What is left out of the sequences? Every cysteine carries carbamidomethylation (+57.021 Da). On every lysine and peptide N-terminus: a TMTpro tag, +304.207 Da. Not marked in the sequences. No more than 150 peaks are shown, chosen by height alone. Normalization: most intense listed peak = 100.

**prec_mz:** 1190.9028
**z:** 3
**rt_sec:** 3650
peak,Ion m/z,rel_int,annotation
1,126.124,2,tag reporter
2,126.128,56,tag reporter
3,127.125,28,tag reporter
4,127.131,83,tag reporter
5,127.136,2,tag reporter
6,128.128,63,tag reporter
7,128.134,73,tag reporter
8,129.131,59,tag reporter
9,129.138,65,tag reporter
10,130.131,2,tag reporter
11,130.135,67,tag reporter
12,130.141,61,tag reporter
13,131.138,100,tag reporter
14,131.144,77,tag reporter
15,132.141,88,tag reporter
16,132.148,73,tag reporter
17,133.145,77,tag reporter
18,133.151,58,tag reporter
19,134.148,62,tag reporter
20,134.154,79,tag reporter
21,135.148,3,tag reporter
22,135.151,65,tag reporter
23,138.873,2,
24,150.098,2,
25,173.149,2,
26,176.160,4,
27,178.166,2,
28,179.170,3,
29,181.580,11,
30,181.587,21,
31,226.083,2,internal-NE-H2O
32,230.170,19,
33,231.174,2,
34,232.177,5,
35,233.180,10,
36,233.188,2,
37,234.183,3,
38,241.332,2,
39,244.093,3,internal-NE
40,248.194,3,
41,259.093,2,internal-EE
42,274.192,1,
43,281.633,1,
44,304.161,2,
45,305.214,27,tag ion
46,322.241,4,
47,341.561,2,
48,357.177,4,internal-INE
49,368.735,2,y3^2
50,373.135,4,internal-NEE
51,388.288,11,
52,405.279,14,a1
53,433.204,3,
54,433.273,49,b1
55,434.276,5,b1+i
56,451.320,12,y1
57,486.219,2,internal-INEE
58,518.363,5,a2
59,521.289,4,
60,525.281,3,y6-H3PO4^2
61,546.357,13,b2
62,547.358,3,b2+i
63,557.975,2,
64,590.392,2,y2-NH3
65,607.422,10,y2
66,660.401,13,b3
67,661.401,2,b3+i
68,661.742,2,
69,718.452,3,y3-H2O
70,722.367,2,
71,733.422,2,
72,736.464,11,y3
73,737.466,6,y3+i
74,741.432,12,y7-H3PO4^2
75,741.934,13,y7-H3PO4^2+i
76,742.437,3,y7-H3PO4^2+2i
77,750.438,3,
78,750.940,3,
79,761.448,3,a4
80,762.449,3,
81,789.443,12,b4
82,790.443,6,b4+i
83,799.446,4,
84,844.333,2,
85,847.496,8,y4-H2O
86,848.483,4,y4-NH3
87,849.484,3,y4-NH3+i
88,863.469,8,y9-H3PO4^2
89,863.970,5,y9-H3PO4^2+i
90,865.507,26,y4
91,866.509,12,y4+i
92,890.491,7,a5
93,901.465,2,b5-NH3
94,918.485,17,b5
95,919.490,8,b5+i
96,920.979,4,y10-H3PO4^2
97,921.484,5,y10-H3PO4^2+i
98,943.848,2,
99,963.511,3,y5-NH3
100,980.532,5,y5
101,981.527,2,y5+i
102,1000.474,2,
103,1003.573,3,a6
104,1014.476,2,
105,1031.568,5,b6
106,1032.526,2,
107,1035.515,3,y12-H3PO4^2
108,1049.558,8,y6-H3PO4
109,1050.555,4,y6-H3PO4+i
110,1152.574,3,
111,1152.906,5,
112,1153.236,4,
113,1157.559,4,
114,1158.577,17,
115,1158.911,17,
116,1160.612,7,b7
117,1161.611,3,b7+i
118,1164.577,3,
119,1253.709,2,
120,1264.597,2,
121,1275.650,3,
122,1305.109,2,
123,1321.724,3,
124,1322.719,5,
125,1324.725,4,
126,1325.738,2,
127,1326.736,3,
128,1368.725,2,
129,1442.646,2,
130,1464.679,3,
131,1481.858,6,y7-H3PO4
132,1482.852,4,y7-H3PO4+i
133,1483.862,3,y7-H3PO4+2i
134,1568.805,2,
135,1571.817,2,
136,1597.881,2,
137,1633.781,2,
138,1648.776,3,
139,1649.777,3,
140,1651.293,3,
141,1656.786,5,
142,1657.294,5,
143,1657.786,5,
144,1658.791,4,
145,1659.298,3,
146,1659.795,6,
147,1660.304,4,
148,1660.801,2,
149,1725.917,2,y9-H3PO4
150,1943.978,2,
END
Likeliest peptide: QINEELENENDDEDKS(ph)DEERK
P(correct): 0.99
Modified residues: phosphorylation on S16 | Molecular formula: C125[13C]21H236N33[15N]6O61P | Calculated monoisotopic mass: 3569.6828 Da | Mass error: +1.1 ppm | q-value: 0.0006 | Species: Plasmodium falciparum | Measured neutral mass: 3569.687 Da

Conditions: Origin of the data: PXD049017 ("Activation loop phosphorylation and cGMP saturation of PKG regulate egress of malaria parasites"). Organism(s): Plasmodium falciparum 3D7. Sample conditions: strain: 3D7; material: schizonts; treatment: compound 2 for 2 h then washout for 15 min; extract: phosphopeptides (SMOAC TiO2 and Fe-NTA), high pH reversed-phase fraction; tmt mix: PKG-GFP control, pkg T695A and pkg T695E lines (rapamycin treated), 3 biological x 2 technical replicates; fraction: 4. Enzyme used for proteolysis: trypsin. Instrument: Orbitrap Eclipse (fragmentation by HCD).